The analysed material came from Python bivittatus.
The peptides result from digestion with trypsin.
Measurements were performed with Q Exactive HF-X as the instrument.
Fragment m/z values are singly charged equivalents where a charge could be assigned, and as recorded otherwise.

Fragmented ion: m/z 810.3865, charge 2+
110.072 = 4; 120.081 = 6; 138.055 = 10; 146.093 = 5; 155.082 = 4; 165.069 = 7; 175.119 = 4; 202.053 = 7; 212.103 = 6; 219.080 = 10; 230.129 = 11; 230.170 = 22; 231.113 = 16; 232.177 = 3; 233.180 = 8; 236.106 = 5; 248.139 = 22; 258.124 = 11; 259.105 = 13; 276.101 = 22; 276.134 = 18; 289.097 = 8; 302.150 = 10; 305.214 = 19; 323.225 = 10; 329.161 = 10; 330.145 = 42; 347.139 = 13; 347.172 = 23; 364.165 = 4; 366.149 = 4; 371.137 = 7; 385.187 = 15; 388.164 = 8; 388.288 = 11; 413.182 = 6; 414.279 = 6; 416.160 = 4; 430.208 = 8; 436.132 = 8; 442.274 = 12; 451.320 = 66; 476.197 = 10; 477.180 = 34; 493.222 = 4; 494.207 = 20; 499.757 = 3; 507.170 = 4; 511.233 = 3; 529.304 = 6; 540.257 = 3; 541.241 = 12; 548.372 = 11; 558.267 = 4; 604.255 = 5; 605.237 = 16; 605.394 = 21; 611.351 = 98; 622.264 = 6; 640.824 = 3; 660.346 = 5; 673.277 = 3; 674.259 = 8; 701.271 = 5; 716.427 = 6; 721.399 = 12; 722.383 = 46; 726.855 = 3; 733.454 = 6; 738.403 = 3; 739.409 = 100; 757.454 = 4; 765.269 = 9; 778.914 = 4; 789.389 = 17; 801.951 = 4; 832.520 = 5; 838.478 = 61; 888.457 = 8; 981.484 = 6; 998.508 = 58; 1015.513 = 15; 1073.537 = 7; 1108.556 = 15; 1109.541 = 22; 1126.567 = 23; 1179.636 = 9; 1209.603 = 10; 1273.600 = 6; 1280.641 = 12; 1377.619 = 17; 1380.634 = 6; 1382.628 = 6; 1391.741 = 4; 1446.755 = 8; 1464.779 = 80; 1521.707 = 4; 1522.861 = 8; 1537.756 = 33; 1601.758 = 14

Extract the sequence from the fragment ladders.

A precursor at m/z 810.3865 with charge 2+ means a neutral mass of 1618.758 Da.

In the y series, reading runs from the C-terminus and begins at water plus a proton (19.018):
y1 451.320: +432.302 = K(+304.21)
y2 611.351: +160.031 = C(+57.02)
y3 739.409: +128.058 = Q
y4 838.478: +99.069 = V
y5 998.508: +160.030 = C(+57.02)
y6 1126.567: +128.059 = Q
y7 1273.600: +147.033 = M(+15.99)
Whole peptide (MH+) minus the last y ion: 346.17 = a gap, left open

Series: b; read from: N-terminus; start: a proton (1.007):
b2 276.134: +275.127 = a gap, perhaps F + Q
b3 347.172: +71.038 = A
b4 494.207: +147.035 = M(+15.99)
b5 622.264: +128.057 = Q

Sequence with mass gaps: [gap 275.127]AM[+15.9949]QC[+57.0215]VQC[+57.0215]K[+304.2071].

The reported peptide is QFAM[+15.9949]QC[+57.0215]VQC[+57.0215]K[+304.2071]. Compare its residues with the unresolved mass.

QF weighs 275.127, for the gap of 275.127.
Whole peptide: calculated 1618.759 Da, measured 1618.758.

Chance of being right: 99%
Annotated peaks: immonium F at 120.081; internal AM[+15.9949] at 219.080; a2 at 248.139; b2-H2O at 258.124; b2-NH3 at 259.105; internal M[+15.9949]Q at 276.101; b2 at 276.134; internal QC[+57.0215] at 289.097; cleaved tag at 305.214; b3-H2O at 329.161; b3-NH3 at 330.145; internal AM[+15.9949]Q at 347.139; b3 at 347.172; internal FAM[+15.9949] at 366.149; internal QC[+57.0215]V at 388.164; b4-CH4SO at 430.208; internal M[+15.9949]QC[+57.0215] at 436.132; y1 at 451.320; b4-H2O at 476.197; b4-NH3 at 477.180; b4 at 494.207; y5(2+) at 499.757; internal AM[+15.9949]QC[+57.0215] at 507.170; b5-CH4SO at 558.267; b5-H2O at 604.255; b5-NH3 at 605.237; y2 at 611.351; b5 at 622.264; y3-H2O at 721.399; y3-NH3 at 722.383; y3 at 739.409; b6-NH3 at 765.269; y4 at 838.478; y5-NH3 at 981.484; y5 at 998.508; y6-NH3 at 1109.541; y6 at 1126.567; y7-CH4SO at 1209.603; y7 at 1273.600; y8-CH4SO at 1280.641